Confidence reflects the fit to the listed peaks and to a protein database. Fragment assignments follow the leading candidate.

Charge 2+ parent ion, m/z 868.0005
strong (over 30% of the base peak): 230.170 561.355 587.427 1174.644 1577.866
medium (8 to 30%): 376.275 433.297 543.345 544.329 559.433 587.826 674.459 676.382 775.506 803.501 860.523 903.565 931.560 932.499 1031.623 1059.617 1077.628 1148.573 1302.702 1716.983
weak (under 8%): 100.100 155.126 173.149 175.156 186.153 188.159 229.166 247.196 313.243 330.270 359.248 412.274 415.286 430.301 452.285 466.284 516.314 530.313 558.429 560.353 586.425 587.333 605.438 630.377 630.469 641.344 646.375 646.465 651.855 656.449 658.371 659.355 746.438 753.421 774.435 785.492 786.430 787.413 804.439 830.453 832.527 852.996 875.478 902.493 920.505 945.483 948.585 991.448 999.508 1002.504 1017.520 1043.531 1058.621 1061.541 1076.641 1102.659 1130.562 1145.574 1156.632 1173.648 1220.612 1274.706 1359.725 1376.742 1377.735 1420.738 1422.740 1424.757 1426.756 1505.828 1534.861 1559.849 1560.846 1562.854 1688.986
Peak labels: 376.275 [y1+ +K(+229.16)], 433.297 [y2+ +G], 561.355 [y3+ +Q], 875.478 [y6+ +SP(+15.99)N], 932.499 [y7+ +G], 1061.541 [y8+ +E], 1148.573 [y9+ +S], 587.427 [b1+ +(+229.16)-K(+229.16)], 674.459 [b2+ +S], 803.501 [b3+ +E], 860.523 [b4+ +G], 1174.644 [b7+ +SP(+15.99)N], 587.826 [b7++], 1302.702 [b8+ +Q], 651.855 [b8++], 1359.725 [b9+ +G], 359.248 [y1-NH3+], 415.286 [y2-H2O+], 543.345 [y3-H2O+], 544.329 [y3-NH3+], 658.371 [y4-NH3+], 1043.531 [y8-H2O+], 1130.562 [y9-H2O+], 656.449 [b2-H2O+], 785.492 [b3-H2O+], 1156.632 [b7-H2O+], 559.433 [a1+], 646.465 [a2+], 775.506 [a3+], 832.527 [a4+], 1274.706 [a8+], 230.170 [intact tag]
Proposed peptide: (+229.16)-K(+229.16)SEGSP(+15.99)NQGK(+229.16)
Est. probability: 70%
Alternative assignments: something else (confidence 30%)

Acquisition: Material from Mus musculus was analysed. Experimental condition: strain: C57BL/6J; genotype: wild type. Cleaved with trypsin. Note that the instrument was Orbitrap Fusion Lumos.